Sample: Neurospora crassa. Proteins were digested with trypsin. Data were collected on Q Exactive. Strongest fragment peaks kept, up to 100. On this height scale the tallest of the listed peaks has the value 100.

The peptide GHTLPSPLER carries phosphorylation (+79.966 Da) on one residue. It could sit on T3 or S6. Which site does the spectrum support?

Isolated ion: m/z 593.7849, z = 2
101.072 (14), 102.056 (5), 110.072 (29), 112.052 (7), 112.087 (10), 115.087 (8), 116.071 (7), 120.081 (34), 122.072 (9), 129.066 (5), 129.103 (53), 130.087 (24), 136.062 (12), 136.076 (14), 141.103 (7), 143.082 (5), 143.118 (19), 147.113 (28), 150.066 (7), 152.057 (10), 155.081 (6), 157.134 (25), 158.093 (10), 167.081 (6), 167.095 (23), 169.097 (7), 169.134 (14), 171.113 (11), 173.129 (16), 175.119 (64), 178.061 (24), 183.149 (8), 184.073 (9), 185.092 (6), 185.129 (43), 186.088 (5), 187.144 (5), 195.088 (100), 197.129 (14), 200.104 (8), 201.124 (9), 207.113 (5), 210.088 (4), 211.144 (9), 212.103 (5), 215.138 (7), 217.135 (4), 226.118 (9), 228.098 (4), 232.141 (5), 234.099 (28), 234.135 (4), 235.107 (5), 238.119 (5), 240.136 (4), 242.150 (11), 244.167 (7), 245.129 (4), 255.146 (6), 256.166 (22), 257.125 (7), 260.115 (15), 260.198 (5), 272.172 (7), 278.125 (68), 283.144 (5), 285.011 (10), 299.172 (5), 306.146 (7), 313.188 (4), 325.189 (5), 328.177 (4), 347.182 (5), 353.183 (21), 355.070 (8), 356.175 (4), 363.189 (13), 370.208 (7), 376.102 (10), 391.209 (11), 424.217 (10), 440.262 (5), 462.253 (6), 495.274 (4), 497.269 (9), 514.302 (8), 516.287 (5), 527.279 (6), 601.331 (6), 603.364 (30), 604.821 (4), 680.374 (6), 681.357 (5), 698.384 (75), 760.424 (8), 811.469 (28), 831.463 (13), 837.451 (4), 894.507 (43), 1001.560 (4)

GHT[Phospho]LPSPLER, modified at T3. Looking at b3+ at 376.102, y6+ at 698.384 and y7+ at 811.469, the match is with T3, not with S6.

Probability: 99%
Assignments: 102.056 [imm E], 110.072 [imm H], 112.087 [imm R-NH3], 158.093 [y1-NH3+], 167.095 [a2+], 175.119 [y1+], 195.088 [b2+], 278.125 [b3-H3PO4+], 376.102 [b3+], 391.209 [b4-H3PO4+], 497.269 [y4-NH3+], 514.302 [y4+], 516.287 [y9-H3PO4++], 601.331 [y5+], 680.374 [y6-H2O+], 681.357 [y6-NH3+], 698.384 [y6+], 811.469 [y7+], 894.507 [y8-H3PO4+]